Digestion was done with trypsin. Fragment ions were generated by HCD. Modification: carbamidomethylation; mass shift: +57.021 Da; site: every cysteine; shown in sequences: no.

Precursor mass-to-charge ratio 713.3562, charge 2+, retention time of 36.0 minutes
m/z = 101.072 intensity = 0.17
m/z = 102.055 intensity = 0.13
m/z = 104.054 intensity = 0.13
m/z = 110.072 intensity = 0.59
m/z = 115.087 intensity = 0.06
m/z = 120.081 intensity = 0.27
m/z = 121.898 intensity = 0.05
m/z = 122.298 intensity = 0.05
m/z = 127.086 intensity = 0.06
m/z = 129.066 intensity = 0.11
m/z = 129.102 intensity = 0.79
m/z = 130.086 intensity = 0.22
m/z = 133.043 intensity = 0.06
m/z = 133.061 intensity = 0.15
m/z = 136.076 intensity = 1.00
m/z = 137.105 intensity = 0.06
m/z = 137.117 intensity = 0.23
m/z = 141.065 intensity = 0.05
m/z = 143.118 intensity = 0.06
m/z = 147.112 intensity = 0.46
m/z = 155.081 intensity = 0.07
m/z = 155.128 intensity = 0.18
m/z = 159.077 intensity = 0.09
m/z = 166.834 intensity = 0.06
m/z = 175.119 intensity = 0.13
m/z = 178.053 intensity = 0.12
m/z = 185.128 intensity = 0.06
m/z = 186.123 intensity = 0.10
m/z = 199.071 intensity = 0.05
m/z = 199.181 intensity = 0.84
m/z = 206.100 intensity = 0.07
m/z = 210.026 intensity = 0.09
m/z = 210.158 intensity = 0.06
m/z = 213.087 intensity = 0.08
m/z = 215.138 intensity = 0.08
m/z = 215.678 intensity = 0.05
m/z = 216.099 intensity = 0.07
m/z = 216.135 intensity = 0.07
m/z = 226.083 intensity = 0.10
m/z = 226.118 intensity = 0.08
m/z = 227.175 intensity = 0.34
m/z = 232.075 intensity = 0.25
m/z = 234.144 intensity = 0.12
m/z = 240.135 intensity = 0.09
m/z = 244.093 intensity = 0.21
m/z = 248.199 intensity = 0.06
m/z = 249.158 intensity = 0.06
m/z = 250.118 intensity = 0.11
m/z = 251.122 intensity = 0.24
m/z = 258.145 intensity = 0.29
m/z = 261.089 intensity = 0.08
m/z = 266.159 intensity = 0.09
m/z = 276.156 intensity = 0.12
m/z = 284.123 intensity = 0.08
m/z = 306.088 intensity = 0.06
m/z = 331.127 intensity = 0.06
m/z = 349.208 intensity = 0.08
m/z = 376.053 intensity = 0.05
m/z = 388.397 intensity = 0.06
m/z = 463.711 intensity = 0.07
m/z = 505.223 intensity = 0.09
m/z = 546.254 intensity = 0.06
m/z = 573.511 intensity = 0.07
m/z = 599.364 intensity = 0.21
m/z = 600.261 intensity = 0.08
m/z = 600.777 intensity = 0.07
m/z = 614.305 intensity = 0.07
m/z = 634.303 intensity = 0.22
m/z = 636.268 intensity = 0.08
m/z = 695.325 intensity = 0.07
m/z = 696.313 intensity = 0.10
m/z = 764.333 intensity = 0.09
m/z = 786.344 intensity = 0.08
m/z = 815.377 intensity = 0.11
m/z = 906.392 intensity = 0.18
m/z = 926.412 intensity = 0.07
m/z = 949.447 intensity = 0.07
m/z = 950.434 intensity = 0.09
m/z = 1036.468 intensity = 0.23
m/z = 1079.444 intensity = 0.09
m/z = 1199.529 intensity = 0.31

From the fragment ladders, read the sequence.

Neutral mass 1424.698 Da (precursor m/z 713.3562, 2+).

y series, C-terminal end first, starting from the mass of water plus a proton (19.018):
y1 147.112: +128.094 = K
y2 276.156: +129.044 = E
y4 505.223: +229.067 = a gap consistent with D + N
y5 636.268: +131.045 = M
y6 764.333: +128.065 = Q
y8 949.447: +185.114 = a gap consistent with G + K
y9 1036.468: +87.021 = S
y10 1199.529: +163.061 = Y
Remainder from the last y ion to MH+: 226.18 = a gap consistent with L/I + L/I

Together the steps give [226.18 Da]YS[185.114 Da]QM[229.067 Da]EK, with each open stretch written as its mass.

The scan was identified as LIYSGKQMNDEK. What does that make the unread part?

LI accounts for the 226.18 gap (calc. 226.168).
GK accounts for the 185.114 gap (calc. 185.116).
ND accounts for the 229.067 gap (calc. 229.070).
Its calculated mass is 1424.697 Da, and the precursor gives 1424.698.

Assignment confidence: secure, 99%
Fragment ions: 101.072 imm(Q), 102.055 imm(E), 104.054 imm(M), 129.102 y1-H2O, 130.086 y1-NH3, 136.076 imm(Y), 147.112 y1, 199.181 a2, 227.175 b2, 258.145 y2-H2O, 276.156 y2, 505.223 y4, 600.261 y10^2, 636.268 y5, 764.333 y6, 949.447 y8, 1036.468 y9, 1199.529 y10